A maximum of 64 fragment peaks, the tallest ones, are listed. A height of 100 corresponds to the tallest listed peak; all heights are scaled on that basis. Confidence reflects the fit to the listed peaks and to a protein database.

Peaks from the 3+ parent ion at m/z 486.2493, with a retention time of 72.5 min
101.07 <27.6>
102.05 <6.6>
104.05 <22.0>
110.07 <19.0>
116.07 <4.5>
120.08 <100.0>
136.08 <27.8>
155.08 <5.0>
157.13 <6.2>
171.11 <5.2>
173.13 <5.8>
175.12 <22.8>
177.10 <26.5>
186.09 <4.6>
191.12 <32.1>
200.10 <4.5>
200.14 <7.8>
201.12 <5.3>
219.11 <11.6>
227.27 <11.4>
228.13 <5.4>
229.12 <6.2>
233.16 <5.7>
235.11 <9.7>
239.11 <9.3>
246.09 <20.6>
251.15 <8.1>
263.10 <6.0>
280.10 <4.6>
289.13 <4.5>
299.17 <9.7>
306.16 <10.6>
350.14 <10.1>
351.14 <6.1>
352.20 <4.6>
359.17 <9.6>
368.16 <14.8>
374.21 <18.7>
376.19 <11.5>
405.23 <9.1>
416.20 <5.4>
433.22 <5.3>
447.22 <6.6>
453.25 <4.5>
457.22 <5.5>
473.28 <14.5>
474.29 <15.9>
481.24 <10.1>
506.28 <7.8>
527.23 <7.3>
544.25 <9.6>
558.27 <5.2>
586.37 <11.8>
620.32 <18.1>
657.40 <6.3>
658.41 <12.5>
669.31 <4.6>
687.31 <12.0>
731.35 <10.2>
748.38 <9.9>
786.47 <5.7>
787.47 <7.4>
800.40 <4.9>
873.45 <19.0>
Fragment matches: 457.22 y4 | 229.12 y4^2 | 558.27 y5 | 687.31 y6 | 800.40 y7 | 246.09 b2 | 359.17 b3 | 416.20 b4 | 544.25 b5 | 669.31 y6-H2O | 527.23 b5-NH3 | 101.07 imm(Q) | 102.05 imm(E) | 104.05 imm(M) | 110.07 imm(H)
Peptide: MNIGQILETHLGM (98%)
Modified residues: none | Molecular formula: C62H105N17O19S2 | Intensity explained: 22% | Observed mass: 1455.726 Da | Residues whose order the peaks leave open: M1-N2, H10-M13

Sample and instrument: The peptides come from proteins digested with trypsin. How were the ions fragmented? By HCD.